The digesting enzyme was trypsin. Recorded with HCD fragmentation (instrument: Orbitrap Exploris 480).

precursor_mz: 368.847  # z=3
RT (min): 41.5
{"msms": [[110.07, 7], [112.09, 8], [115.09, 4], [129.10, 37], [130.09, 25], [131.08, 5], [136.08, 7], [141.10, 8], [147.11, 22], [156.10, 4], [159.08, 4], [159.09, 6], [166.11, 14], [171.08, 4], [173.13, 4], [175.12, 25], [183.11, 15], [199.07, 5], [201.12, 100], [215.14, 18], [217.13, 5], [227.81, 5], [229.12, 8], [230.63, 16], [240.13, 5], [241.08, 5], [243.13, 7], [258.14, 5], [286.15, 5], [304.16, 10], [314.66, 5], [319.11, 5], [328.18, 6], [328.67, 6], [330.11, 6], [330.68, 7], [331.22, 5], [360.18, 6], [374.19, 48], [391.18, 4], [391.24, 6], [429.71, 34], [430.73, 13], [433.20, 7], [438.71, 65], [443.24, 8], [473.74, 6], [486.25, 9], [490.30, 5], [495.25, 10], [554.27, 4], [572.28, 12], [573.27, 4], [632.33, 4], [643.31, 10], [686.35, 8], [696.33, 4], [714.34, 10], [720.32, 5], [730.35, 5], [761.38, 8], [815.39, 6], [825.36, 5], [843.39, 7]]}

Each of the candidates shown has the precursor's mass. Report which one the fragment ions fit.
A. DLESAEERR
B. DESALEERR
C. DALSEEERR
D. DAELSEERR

A
Matches among the b and y ions: 9 for A, 6 for B, 5 for C and 5 for D.

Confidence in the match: high, 99%
Identified fragments: 201.12 = a2+, 438.71 = y7++, 374.19 = y6++, 429.71 = y7-H2O++, 175.12 = y1+, 215.14 = int LE-CO, 230.63 = y3++, 166.11 = y2++, 572.28 = y4-NH3+, 643.31 = y5-NH3+, 495.25 = y8++, 486.25 = y8-H2O++, 443.24 = y3-NH3+, 229.12 = b2+, 112.09 = Imm-R-NH3, 330.68 = y5++, 243.13 = int LE, 730.35 = y6-NH3+, 286.15 = y4-H2O++, 131.08 = int SA-CO, 331.22 = y2+, 159.08 = int SA